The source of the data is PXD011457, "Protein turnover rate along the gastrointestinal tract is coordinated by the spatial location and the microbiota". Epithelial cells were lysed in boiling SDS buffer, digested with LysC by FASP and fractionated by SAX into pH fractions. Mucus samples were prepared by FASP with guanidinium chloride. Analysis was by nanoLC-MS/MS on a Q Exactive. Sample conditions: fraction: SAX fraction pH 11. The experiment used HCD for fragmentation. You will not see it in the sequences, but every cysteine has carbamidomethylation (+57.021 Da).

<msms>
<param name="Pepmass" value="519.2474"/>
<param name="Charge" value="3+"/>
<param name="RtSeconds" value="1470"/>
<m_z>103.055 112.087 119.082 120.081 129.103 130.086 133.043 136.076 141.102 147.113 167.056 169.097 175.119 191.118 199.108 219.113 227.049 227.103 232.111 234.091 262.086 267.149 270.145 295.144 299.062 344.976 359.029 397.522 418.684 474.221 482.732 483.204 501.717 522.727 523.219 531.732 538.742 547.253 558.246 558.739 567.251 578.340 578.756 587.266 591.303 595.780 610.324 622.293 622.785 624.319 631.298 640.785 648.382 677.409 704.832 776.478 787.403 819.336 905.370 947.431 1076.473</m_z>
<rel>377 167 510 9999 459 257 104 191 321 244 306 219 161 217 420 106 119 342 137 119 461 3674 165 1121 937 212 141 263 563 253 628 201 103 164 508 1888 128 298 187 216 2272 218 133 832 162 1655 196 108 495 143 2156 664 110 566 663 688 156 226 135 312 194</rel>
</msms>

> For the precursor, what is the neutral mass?
Subtract 1.00728 from the m/z and multiply the result by 3: 1554.720 Da.

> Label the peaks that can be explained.
147.11 is y1 | 591.30 is y4 | 482.73 is y7++ | 547.25 is y8++ | 595.78 is y9++ | 397.52 is y9+++ | 631.30 is y10++ | 704.83 is y11++ | 295.14 is b2 | 129.10 is y1-H2O | 130.09 is y1-NH3 | 787.40 is y6-NH3 | 1076.47 is y8-NH3 | 538.74 is y8-NH3++ | 587.27 is y9-NH3++ | 622.29 is y10-H2O++ | 622.79 is y10-NH3++ | 267.15 is a2 | 141.10 is int. AP-CO | 169.10 is int. AP | 191.12 is int. FA-CO | 199.11 is int. PE-CO | 219.11 is int. FA | 227.10 is int. PE | 112.09 is imm. R-NH3 | 120.08 is imm. F | 133.04 is imm. C(cam)

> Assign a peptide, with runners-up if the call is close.
  FFAPECGRCQRK: very strong, 99%